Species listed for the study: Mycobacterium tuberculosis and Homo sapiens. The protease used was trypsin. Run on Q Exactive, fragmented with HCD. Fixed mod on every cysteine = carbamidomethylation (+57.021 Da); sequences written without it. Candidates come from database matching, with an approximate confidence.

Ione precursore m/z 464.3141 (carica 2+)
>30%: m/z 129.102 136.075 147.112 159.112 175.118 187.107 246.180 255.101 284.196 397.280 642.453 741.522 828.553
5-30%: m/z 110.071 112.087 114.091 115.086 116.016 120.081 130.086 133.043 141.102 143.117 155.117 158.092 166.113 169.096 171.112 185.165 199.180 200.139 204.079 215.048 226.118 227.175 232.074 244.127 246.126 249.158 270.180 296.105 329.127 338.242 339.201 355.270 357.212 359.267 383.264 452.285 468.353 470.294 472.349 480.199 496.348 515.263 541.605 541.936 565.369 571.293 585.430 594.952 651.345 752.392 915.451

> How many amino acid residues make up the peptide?
9 residues long.

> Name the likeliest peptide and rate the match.
1) VSVGLLLVK 0.99

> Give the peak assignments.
{"y1-H2O": 129.10, "y1-NH3": 130.09, "y1": 147.11, "a2": 159.11, "b2-H2O": 169.10, "b2": 187.11, "int(SVG-H2O)": 226.12, "int(SVG)": 244.13, "y2": 246.18, "int(VGL)": 270.18, "int(GLL)": 284.20, "int(SVGL)": 357.21, "y3": 359.27, "int(VGLL)": 383.26, "int(GLLL)": 397.28, "y4": 472.35, "y5": 585.43, "y6": 642.45, "y7": 741.52, "y8": 828.55}

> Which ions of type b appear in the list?
b2.

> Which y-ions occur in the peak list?
y1, y2, y3, y4, y5, y6, y7 and y8.